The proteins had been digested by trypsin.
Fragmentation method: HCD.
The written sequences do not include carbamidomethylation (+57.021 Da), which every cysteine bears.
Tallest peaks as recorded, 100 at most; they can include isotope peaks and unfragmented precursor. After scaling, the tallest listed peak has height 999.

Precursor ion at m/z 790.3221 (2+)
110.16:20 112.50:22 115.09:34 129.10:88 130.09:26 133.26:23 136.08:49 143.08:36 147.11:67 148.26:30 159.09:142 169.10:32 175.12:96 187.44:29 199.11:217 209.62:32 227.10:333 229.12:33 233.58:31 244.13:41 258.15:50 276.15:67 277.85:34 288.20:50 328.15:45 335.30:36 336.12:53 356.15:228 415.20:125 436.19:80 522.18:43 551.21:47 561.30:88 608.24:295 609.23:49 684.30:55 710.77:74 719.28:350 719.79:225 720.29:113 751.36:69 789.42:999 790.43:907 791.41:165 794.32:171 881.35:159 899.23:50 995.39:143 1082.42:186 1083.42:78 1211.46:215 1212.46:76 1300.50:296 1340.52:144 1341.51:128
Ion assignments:
* 115.09 = a2
* 129.10 = y1-H2O
* 130.09 = y1-NH3
* 143.08 = b2
* 147.11 = y1
* 159.09 = imm. W
* 169.10 = internal-AP
* 199.11 = internal-PE-CO
* 227.10 = internal-PE
* 258.15 = y2-H2O
* 276.15 = y2
* 356.15 = internal-PEE
* 436.19 = y3
* 551.21 = y4
* 608.24 = y5
* 609.23 = y5 iso1
* 710.77 = y12-NH3++
* 719.28 = y12++
* 719.79 = y12++ iso1
* 720.29 = y12++ iso2
* 794.32 = y6
* 881.35 = y7
* 995.39 = y8
* 1082.42 = y9
* 1083.42 = y9 iso1
* 1211.46 = y10
* 1212.46 = y10 iso1
* 1340.52 = y11
Interpretation: AAPEESNSWGDCEK
Reliability: secure, 99%
Molecular formula: C64H94N18O27S
Precursor error: +2.5 ppm
Share of listed intensity explained: 51%
Bonds covered: 12 of 13
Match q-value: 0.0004
Specificity: one end was not made by the enzyme
Residues the ladder does not order: none